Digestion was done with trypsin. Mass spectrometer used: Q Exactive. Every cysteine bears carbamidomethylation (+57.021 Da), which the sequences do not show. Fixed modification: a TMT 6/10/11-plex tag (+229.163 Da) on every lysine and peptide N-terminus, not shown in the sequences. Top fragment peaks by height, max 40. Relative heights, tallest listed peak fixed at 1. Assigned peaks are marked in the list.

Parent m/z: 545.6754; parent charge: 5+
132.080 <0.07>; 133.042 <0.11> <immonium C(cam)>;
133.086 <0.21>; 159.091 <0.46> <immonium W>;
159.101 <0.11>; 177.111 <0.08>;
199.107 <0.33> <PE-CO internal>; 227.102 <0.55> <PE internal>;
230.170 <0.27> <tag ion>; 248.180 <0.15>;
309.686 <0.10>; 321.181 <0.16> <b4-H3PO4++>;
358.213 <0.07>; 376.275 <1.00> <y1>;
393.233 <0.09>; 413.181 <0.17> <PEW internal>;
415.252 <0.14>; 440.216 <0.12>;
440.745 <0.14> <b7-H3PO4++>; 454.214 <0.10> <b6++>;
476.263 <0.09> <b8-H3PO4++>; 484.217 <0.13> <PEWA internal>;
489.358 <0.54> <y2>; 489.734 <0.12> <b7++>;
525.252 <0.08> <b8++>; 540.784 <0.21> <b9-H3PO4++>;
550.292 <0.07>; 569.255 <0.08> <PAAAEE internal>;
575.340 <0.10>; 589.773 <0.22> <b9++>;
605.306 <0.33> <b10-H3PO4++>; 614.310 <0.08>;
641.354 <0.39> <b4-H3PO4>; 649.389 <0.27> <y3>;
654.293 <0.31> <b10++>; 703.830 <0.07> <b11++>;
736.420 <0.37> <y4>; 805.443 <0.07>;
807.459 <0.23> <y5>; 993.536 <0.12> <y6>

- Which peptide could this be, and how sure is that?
  DRAS(+79.97)PAAAEEVVPEWASCLK
P(correct): 0.99

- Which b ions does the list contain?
  b6, b7, b8, b9, b10 and b11.

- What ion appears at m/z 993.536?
  Ion y6 is the peak at m/z 993.536: the last 6 residues (WASCLK), charge 1+.